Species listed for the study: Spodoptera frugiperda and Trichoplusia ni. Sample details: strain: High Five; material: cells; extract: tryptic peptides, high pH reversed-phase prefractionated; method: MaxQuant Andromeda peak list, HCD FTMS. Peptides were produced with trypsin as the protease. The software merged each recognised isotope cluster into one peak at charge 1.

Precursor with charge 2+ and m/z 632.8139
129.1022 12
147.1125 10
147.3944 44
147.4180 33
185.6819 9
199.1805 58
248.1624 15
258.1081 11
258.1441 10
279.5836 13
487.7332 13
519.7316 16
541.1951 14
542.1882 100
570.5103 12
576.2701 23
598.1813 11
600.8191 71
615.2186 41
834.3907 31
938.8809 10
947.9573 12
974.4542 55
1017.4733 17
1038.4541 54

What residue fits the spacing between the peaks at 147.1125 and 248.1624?
Gap: 101.0499 | Match: threonine (T) | Residue mass: 101.0477

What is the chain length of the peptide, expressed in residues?
The peptide has 11 residues.

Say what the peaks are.
  129.1022 y1-H2O
  147.1125 y1
  199.1805 a2
  248.1624 y2
  487.7332 y9-CH4SO++
  519.7316 y9++
  576.2701 y10++
  600.8191 precursor-CH4SO++
  834.3907 y7
  974.4542 y9-CH4SO
  1017.4733 b9
  1038.4541 y9

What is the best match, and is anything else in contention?
LLGM[+15.9949]GERDETK, 0.99

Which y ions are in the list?
y1, y2, y7, y9 and y10.